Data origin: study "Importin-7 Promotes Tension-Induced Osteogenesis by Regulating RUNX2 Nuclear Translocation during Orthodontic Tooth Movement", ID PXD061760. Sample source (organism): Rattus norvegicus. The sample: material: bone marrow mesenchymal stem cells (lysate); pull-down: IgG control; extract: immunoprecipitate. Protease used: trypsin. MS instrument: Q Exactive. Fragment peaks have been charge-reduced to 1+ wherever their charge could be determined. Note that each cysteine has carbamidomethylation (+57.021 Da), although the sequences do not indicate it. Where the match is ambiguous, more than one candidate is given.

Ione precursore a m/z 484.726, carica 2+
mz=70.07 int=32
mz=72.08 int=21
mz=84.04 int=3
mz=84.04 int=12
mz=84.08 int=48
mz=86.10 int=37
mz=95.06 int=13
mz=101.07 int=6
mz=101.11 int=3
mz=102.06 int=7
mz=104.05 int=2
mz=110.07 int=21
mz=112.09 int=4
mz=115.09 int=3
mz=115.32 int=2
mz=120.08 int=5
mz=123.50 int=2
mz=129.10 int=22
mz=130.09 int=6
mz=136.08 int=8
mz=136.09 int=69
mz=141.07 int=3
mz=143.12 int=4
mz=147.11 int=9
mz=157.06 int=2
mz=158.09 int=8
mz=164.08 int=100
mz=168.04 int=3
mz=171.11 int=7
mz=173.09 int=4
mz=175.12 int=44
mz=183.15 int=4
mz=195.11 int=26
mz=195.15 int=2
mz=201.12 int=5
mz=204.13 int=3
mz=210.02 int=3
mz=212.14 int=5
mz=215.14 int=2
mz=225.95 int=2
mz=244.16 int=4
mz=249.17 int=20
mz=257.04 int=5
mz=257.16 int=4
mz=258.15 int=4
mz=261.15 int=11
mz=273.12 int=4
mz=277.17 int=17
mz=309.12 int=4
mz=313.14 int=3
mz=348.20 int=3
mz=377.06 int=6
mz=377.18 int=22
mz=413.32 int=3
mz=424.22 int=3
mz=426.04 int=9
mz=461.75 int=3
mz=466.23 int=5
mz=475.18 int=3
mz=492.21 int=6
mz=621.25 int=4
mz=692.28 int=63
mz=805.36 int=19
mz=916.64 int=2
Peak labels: Imm-E-H2O at 84.04; Imm-L/I at 86.10; Imm-E at 102.06; Imm-H at 110.07; Imm-R-NH3 at 112.09; a1 at 136.09; y1-NH3 at 158.09; b1 at 164.08; y1 at 175.12; a2 at 249.17; y2-NH3 at 273.12; b2 at 277.17; b3 at 348.20; y3 at 377.18; y4-NH3 at 475.18; y4 at 492.21; y5 at 621.25; y6 at 692.28; y7 at 805.36
Peptide matches:
1) [Delta:H(2)C(2)]-HIAEDSDR [90%]
PTMs: an acetaldehyde adduct on the N-terminus
Calculated monoisotopic mass: 967.4359 Da
Explained intensity: 59%
Bonds covered: 6 of 7
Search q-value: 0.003
Order not fixed by the main ion series: S6-D7